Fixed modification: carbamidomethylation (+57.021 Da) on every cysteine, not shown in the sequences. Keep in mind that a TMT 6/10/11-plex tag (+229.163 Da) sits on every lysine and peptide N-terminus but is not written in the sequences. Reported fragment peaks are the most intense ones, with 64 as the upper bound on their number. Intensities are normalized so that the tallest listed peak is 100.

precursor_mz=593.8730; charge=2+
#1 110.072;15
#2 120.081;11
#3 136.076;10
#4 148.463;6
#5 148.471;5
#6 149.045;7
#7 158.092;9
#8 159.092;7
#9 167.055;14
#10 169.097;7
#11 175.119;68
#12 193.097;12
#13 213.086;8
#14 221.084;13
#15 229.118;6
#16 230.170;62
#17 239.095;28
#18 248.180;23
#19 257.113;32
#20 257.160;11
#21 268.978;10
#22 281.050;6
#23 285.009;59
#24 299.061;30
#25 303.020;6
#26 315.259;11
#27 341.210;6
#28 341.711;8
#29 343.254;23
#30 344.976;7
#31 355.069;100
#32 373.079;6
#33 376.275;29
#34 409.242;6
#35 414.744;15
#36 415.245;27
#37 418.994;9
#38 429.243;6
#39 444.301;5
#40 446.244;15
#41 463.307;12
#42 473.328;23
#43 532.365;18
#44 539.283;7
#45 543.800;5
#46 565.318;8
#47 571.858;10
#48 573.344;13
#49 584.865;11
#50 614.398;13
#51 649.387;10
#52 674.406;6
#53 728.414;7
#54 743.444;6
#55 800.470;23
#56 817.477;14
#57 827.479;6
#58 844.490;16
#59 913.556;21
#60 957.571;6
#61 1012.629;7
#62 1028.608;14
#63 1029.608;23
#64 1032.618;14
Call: LTELGGLVR - confident
Calculated mass: 1185.7284 Da
Cleavages seen: 7 of 8
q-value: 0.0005
Source protein: Na(+)/H(+) antiporter subunit D (DQK91_03440, A0A6P1ZK96)
Taxon: Oceanidesulfovibrio marinus
Order taken from the database: L4-G5
Ions assigned: 158.092: y1-NH3 | 175.119: y1 | 230.170: intact tag | 257.160: y2-NH3 | 315.259: a1 | 343.254: b1 | 444.301: b2 | 573.344: b3 | 584.865: parent-H2O++ | 614.398: y6 | 743.444: b5 | 800.470: b6 | 844.490: y8 | 913.556: b7 | 1012.629: b8

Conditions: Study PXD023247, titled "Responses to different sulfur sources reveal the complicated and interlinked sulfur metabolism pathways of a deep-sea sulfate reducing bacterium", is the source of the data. Species sampled: Oceanidesulfovibrio marinus. Sample conditions: run type: fraction series; strain: CS1; material: cells. Enzymatic digestion was performed using trypsin. Spectra were recorded on Q Exactive Plus using HCD fragmentation.